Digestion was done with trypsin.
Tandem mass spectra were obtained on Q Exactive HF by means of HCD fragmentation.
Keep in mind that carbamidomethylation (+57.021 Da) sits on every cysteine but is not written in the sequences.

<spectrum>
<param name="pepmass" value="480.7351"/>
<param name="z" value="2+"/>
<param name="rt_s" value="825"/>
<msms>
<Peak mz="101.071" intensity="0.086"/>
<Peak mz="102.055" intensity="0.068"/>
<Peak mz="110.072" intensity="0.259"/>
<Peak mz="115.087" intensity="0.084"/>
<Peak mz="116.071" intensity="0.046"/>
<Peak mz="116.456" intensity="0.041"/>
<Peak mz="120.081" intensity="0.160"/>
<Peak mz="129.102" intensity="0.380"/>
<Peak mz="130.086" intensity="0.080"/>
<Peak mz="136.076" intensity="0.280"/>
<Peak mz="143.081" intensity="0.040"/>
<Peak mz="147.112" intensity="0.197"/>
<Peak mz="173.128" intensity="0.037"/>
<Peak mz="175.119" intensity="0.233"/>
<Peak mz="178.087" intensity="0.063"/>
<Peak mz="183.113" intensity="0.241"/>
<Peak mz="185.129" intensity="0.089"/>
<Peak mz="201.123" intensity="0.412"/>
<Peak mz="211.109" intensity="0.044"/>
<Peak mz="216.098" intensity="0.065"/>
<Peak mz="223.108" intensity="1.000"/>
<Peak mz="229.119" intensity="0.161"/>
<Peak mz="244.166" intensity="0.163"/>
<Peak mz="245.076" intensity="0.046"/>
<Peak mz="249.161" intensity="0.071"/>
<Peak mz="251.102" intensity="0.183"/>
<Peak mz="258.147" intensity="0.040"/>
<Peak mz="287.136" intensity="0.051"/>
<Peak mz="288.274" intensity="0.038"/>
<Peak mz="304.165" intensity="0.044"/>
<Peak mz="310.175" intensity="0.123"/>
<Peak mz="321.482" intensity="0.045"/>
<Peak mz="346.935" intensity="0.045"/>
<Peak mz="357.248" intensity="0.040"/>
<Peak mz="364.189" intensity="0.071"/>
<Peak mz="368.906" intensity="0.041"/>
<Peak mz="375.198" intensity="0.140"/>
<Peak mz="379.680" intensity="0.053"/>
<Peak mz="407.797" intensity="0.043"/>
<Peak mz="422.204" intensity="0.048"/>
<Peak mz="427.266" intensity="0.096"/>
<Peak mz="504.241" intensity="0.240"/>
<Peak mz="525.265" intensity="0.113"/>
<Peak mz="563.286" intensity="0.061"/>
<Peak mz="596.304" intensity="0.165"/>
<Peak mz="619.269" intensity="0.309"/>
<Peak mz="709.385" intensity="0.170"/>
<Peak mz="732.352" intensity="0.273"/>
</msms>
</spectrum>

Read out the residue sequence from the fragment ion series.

In neutral form, the 2+ precursor at m/z 480.7351 has a mass of 959.456 Da.

Stepping through the y ions from the C-terminus, beginning from water plus a proton (19.018):
y1 175.119: +156.101 = R
y2 304.165: +129.046 = E
y3 375.198: +71.033 = A
y4 504.241: +129.043 = E
y5 619.269: +115.028 = D
y6 732.352: +113.083 = L/I
Subtract the last y ion from the whole peptide (MH+): 228.11 = perhaps D + L/I, or E + V, or M + P (order unknown)

These steps get as far as [gap 228.11]LDEAER, leaving the gaps open. I and L are not distinguished.

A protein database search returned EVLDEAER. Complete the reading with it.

228.11 = EV (calculated 228.111)
Peptide mass: 959.456 Da (calculated).

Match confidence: firm, 99%
Peaks accounted for:
175.119 → y1
304.165 → y2
375.198 → y3
504.241 → y4
619.269 → y5
732.352 → y6
229.119 → b2
287.136 → y2-17
211.109 → b2-18
102.055 → a1
201.123 → a2